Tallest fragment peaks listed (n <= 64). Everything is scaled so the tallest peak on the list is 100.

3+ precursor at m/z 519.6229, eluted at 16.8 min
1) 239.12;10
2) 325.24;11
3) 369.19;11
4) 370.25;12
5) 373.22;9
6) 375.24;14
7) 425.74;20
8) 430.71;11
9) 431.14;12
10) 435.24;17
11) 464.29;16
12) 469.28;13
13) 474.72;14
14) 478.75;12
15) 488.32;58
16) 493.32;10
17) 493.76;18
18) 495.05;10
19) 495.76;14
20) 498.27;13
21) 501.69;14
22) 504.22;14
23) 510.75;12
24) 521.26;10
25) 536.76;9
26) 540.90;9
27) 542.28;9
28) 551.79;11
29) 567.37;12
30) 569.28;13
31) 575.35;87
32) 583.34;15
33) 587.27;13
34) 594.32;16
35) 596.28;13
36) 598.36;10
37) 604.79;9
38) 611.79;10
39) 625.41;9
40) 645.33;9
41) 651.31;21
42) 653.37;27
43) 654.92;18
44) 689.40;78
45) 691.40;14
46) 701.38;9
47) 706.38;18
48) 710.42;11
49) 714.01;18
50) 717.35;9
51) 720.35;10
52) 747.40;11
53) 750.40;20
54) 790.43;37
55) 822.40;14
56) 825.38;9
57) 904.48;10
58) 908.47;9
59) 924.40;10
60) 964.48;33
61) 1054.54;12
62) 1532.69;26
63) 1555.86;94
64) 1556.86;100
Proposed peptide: RPVKDGGGTNSITVR (prob. 0.90)
Calculated mass: 1555.8431 Da; Precursor error: +2.4 ppm; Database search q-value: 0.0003; Protein match: Multidrug resistance-associated protein 1 (ABCC1, P33527); Residues: 633-647; Observed mass: 1555.847 Da; Residues the ladder does not order: R1-P2, V3-G6, T13-R15
Peak assignments:
575.35 y5+
689.40 y6+
488.32 y4+
790.43 y7+
653.37 b6+
750.40 b8-NH3+
435.24 y13+++
594.32 y12-NH3++
375.24 y3+
325.24 a3+
904.48 y9+

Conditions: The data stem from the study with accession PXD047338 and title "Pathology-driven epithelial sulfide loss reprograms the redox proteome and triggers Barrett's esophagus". The sample comes from Homo sapiens. Enzyme: trypsin. Spectra were acquired on timsTOF Pro 2.